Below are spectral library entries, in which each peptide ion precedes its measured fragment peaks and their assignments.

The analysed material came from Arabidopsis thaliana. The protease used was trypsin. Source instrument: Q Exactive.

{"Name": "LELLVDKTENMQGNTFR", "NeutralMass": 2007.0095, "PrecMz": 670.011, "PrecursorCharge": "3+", "peak_list": {"175.12": [0.202, "y1"], "185.16": [0.071, "int(LV-CO)"], "197.13": 0.019, "199.18": [0.653, "int(LL-CO)"], "213.16": [0.019, "int(LV)"], "215.14": [0.810, "a2"], "216.10": [0.165, "int(NT)"], "226.12": 0.199, "227.18": [0.303, "int(LL)"], "243.13": [1.000, "b2"], "244.13": [0.207, "int(DK)"], "287.17": 0.049, "322.19": [0.021, "y2"], "343.20": [0.019, "int(VDK)"], "351.17": 0.122, "356.22": [0.232, "b3"], "423.23": [0.020, "y3"], "464.25": 0.041, "594.30": [0.545, "y5"], "602.32": 0.184, "663.32": [0.048, "y11(2+)"], "663.81": 0.020, "666.31": 0.223, "701.38": 0.086, "705.34": [0.088, "y6-NH3"], "722.36": [0.406, "y6"], "765.38": 0.188, "770.87": 0.020, "832.42": 0.020, "853.40": [0.247, "y7"], "896.43": 0.023, "900.46": 0.020, "967.44": [0.294, "y8"], "969.43": 0.049, "1047.51": 0.121, "1076.62": 0.074, "1096.49": [0.268, "y9"], "1111.51": 0.083, "1180.50": [0.054, "y10-NH3"], "1197.53": [0.548, "y10"], "1199.52": 0.126, "1325.64": [0.068, "y11"], "1326.61": 0.042, "1440.65": [0.140, "y12"], "1442.68": 0.046}}
How sure: confident